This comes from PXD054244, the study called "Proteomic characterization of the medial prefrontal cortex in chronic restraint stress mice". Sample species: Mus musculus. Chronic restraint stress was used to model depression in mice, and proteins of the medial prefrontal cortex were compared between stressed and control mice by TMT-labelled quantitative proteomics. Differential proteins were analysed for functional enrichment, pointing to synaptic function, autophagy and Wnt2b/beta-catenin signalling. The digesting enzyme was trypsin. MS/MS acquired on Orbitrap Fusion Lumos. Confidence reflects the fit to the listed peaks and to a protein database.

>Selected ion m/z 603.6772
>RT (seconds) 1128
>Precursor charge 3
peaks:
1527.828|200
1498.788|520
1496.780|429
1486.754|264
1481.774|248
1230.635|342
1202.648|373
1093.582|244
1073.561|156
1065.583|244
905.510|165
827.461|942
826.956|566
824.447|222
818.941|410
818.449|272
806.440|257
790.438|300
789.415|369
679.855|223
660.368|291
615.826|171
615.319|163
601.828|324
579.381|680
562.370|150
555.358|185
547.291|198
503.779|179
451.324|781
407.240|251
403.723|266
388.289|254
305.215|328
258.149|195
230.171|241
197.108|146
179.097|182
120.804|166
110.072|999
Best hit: (tmtpro)-TRDEVTSHQK(tmtpro), probability 99%
Modified residues: a TMTpro tag on the N-terminus and a TMTpro tag on K10 | Calculated monoisotopic mass: 1808.0038 Da | Bonds covered: 7 of 9 | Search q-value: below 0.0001 | Organism: Mus musculus | Precursor neutral mass: 1808.010 Da
Assigned peaks: 451.32 (y1) | 579.38 (y2) | 562.37 (b2) | 806.44 (b4) | 403.72 (b4^2) | 905.51 (b5) | 503.78 (b6^2) | 1093.58 (b7) | 547.29 (b7^2) | 1230.64 (b8) | 615.83 (b8^2) | 679.86 (b9^2) | 615.32 (y8-H2O^2) | 660.37 (b3-NH3) | 789.42 (b4-NH3) | 1202.65 (a8) | 110.07 (immonium H) | 305.22 (tag ion)